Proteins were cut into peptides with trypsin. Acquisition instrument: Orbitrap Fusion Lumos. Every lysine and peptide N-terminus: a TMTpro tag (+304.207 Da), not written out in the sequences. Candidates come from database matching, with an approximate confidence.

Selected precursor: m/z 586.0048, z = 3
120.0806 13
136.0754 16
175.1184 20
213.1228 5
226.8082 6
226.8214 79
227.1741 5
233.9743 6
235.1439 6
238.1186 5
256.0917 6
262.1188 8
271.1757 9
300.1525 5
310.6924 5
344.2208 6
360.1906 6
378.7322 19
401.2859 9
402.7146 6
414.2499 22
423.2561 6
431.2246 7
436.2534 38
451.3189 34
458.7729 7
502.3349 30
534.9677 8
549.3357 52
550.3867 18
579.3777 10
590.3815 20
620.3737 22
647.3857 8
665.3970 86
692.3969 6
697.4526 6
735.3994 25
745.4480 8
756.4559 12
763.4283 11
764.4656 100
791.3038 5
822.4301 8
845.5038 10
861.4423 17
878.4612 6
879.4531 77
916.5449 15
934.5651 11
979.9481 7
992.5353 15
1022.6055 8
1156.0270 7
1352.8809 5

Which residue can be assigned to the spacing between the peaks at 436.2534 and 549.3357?
The interval measures 113.0823 and matches leucine or isoleucine (L/I), residue mass 113.0841.

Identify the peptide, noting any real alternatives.
MLADSGIVYTLLR
Assignment confidence: secure, 99%
Alternative assignments: n/a

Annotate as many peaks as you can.
Y immonium (136.0754), y1 (175.1184), LL internal (227.1741), y2-NH3 (271.1757), LAD internal (300.1525), y3 (401.2859), b1 (436.2534), y4 (502.3349), b2 (549.3357), b3 (620.3737), y5-H2O (647.3857), y5 (665.3970), b4 (735.3994), y6 (764.4656), b5 (822.4301), b6-H2O (861.4423), b6 (879.4531), y8 (934.5651), b7 (992.5353)

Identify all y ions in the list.
y1, y3, y4, y5, y6 and y8.

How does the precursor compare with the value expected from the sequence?
Calculated m/z 586.0048 implies an error of 0.0 ppm.

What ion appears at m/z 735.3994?
m/z 735.3994 is due to b4, that is, the first 4 residues (MLAD), charge 1+.